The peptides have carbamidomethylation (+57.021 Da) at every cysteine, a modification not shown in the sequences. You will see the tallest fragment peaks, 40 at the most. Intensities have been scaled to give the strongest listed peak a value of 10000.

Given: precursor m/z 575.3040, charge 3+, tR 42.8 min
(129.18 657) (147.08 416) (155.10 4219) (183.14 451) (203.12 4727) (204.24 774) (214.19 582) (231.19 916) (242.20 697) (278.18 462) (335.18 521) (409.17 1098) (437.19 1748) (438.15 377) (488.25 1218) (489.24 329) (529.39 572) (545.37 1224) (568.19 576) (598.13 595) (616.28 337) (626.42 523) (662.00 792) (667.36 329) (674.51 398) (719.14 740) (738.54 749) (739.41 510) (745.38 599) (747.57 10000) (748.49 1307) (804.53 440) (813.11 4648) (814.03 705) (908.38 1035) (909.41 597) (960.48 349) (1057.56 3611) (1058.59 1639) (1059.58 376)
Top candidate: unknown

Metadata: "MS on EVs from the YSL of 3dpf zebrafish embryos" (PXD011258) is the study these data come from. Organism of origin: Danio rerio. Sample details: material: extracellular vesicles. The proteins had been digested by trypsin. Precursors were fragmented using HCD; instrument: LTQ Orbitrap. The fragment scans are low resolution (about ±0.5 m/z).